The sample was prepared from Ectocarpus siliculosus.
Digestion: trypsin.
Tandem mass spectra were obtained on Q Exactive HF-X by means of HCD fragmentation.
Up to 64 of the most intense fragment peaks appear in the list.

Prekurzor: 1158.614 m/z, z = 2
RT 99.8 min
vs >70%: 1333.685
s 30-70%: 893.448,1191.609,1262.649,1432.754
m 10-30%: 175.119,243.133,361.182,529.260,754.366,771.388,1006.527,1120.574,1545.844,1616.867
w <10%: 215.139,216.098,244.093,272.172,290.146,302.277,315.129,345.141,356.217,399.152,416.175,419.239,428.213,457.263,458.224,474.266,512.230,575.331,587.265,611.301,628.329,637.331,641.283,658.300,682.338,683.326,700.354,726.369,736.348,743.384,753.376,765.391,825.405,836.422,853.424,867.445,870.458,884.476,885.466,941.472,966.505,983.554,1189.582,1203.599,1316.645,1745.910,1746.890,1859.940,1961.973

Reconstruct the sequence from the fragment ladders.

In neutral form, the 2+ precursor at m/z 1158.614 has a mass of 2315.213 Da.

y series, C-terminal residue first, counted from water plus a proton (19.018):
y1 175.119: +156.101 = R
y2 290.146: +115.027 = D
y3 361.182: +71.036 = A
y4 474.266: +113.084 = L/I
y5 637.331: +163.065 = Y
y6 765.391: +128.060 = Q
y7 836.422: +71.031 = A
y8 893.448: +57.026 = G
y9 1006.527: +113.079 = L/I
y10 1120.574: +114.047 = N
y11 1191.609: +71.035 = A
y12 1262.649: +71.040 = A
y13 1333.685: +71.036 = A
y14 1432.754: +99.069 = V
y15 1545.844: +113.090 = L/I
y16 1616.867: +71.023 = A
y17 1745.910: +129.043 = E
y18 1859.940: +114.030 = N
Difference between MH+ and the last y ion: 456.28 = a gap (residues unknown)

Start at 1.007 (a proton) and follow the b series from the N-terminus:
b2 243.133: +242.126 = a gap that could be E + L/I, or K + N
b3 356.217: +113.084 = L/I
b4 457.263: +101.046 = T
b6 700.354: +243.091 = a gap that could be D + Q, or E + N, or G + W
b7 771.388: +71.034 = A
b8 884.476: +113.088 = L/I
b9 983.554: +99.078 = V

Partial sequence: {242.126}LTNEALVAAANLGAQYLADR. L = Leu or Ile.

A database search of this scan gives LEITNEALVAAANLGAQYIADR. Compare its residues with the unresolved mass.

242.126 Da is LE, whose residues add up to 242.127.
Its calculated mass is 2315.212 Da, and the precursor gives 2315.213.

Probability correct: 99%
Fragment matches:
1333.685 → y13
1262.649 → y12
1432.754 → y14
1191.609 → y11
893.448 → y8
1120.574 → y10
1545.844 → y15
175.119 → y1
771.388 → b7
1616.867 → y16
754.366 → b7-NH3
361.182 → y3
243.133 → b2
1006.527 → y9
884.476 → b8
836.422 → y7
637.331 → y5
765.391 → y6
700.354 → b6
867.445 → b8-NH3
683.326 → b6-NH3
416.175 → internal TNEA
983.554 → b9
1745.910 → y17
215.139 → a2
474.266 → y4
345.141 → internal TNE
966.505 → b9-NH3
753.376 → b7-H2O
457.263 → b4
1316.645 → y13-NH3
458.224 → internal EITN
315.129 → internal NEA
428.213 → internal NEAL
290.146 → y2
682.338 → b6-H2O
216.098 → internal TN
1859.940 → y18
244.093 → internal NE
356.217 → b3